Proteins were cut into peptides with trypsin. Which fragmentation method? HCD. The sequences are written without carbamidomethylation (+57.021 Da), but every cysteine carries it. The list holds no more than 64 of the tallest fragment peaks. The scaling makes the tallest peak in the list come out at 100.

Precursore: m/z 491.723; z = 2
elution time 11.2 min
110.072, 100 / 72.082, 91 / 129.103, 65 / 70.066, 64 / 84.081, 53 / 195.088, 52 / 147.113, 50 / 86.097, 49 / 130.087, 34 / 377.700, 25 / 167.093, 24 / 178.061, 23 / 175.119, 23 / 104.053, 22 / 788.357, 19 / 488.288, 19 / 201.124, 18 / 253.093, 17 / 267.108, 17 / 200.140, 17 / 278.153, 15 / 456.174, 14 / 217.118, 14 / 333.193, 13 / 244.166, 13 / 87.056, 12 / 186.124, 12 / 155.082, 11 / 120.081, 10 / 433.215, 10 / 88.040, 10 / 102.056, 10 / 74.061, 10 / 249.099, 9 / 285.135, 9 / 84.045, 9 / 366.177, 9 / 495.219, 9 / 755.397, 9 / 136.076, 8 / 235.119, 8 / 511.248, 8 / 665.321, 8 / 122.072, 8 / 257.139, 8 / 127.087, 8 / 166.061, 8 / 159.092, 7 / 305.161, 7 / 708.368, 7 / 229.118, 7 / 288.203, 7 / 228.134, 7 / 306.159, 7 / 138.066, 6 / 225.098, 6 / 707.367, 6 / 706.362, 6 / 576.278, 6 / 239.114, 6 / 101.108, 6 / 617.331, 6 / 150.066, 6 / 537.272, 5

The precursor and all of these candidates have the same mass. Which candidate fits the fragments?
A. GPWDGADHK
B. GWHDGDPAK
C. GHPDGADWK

(C)
Tally of matched b and y ions: 2 for A, 1 for B and 5 for C.

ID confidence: 98%
Labelled peaks: 110.072 H immonium, 129.103 y1-H2O+, 70.066 P immonium, 84.081 K-NH3 immonium, 195.088 b2+, 147.113 y1+, 130.087 y1-NH3+, 167.093 a2+, 788.357 y7+, 456.174 PDGAD internal, 333.193 y2+, 88.040 D immonium, 159.092 W immonium, 576.278 y5+, 101.108 K immonium